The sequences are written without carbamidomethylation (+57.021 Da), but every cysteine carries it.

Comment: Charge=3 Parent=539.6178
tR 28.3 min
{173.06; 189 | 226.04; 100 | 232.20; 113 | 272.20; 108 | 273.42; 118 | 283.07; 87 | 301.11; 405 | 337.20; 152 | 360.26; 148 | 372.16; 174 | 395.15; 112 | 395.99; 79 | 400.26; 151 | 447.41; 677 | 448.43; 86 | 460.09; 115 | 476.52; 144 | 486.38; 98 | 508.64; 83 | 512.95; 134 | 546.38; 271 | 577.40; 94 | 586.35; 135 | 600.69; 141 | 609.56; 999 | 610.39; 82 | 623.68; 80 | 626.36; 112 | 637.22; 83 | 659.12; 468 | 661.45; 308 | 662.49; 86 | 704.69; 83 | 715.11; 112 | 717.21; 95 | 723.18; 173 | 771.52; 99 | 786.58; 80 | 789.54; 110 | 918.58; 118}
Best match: GDQVWIEKDVSKGR
Confidence: near certain
Theoretical neutral mass: 1615.8318 Da
Precursor error: -0.2 ppm
Bond coverage: 11 of 13
Source protein: Complement C1q A chain (C1QA, A0AC11BXU1)
Precursor neutral mass: 1615.832 Da
Fragment assignments:
y2 +GR	232.20
y3 +K	360.26
y4 +S	447.41
y5 +V	546.38
y6 +D	661.45
y7 +K	789.54
y7^2	395.15
y8 +E	918.58
y8^2	460.09
y10^2 +WI	609.56
y11^2 +V	659.12
y12^2 +Q	723.18
b2 +GD	173.06
b3 +Q	301.11
b4 +V	400.26
b5 +W	586.35
b3-H2O	283.07
y7-H2O or y13-H2O^2	771.52
y4+i	448.43
y6+i	662.49

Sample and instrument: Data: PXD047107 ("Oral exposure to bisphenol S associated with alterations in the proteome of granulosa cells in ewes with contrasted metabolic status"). Sample origin: Ovis aries. Protein cleavage by trypsin. Mass spectrometer: LTQ Orbitrap Velos. Low-resolution MS/MS; allow 0.5 m/z on fragment masses.